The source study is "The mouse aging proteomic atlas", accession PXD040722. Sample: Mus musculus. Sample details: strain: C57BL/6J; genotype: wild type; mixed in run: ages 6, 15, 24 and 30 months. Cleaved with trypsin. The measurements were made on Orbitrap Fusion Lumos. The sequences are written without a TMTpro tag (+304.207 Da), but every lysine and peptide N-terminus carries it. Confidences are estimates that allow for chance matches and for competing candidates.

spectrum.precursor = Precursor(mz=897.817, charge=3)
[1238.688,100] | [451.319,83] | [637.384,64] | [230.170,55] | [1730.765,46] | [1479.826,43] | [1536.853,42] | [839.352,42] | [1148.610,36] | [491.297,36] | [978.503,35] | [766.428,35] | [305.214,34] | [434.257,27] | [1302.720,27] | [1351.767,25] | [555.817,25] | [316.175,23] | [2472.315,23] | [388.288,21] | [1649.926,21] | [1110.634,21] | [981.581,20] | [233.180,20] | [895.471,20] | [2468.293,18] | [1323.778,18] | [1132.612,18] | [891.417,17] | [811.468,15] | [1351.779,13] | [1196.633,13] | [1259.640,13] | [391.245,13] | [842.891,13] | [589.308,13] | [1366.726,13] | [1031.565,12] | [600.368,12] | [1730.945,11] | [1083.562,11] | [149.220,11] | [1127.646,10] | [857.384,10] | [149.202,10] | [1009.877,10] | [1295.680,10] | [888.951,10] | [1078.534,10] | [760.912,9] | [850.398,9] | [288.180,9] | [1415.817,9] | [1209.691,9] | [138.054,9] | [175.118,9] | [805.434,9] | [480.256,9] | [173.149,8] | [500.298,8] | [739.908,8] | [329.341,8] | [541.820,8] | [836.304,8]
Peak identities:
- y1 +K, 451.319
- y3 +GE, 637.384
- y4 +E, 766.428
- y5 +E, 895.471
- b1 +E, 434.257
- b3 +KD, 981.581
- b3^2+, 491.297
- b4 +E, 1110.634
- b4^2+, 555.817
- b5 +Q, 1238.688
- b6 +I, 1351.767
- b7 +Q, 1479.826
- b8 +G, 1536.853
- b9 +L, 1649.926
- y6-CH4SO, 978.503
- y8-CH4SO, 1148.610
- a6, 1323.778
- KDEQ internal, 805.434
- tag ion, 305.214
Potential peptides:
  EKDEQIQGLM(ox)EEGEK (confidence 99%)
Mods: oxidation on M10
Elemental formula: C96[13C]21H194N22[15N]6O40S
Intensity explained: 51%
Bond coverage: 12 of 14
Protein: TATA element modulatory factor (Tmf1, B9EKI3)
Position in protein: 548-562
Species: Mus musculus
Neutral mass: 2690.429 Da
Order not fixed by the main ion series: K2-D3, G13-E14